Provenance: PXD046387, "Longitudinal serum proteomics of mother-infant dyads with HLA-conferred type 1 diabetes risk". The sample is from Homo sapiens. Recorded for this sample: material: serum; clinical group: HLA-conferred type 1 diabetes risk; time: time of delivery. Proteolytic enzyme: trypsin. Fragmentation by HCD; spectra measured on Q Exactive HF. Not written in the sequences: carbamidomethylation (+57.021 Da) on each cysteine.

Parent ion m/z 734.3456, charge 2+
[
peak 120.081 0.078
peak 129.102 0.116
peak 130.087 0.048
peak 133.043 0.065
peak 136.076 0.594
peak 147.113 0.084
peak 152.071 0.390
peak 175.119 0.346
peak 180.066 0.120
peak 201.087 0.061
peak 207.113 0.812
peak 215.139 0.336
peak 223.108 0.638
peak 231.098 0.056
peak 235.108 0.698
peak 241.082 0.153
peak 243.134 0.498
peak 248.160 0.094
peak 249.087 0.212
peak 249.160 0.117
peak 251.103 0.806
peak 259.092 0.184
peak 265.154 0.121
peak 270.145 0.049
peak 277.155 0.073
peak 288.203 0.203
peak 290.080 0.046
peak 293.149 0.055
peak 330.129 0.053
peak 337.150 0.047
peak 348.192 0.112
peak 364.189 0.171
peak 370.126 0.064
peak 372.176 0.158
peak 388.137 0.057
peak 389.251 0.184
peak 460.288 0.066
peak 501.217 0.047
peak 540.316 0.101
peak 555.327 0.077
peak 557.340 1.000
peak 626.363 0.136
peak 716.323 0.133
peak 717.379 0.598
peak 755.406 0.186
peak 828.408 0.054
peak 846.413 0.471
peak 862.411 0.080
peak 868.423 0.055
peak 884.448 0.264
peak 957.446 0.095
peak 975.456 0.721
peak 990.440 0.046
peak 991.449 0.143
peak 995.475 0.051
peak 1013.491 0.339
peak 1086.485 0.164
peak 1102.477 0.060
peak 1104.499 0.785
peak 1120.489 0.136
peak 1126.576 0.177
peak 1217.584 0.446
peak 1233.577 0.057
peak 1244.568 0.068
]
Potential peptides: unassigned
Measured neutral mass: 1466.677 Da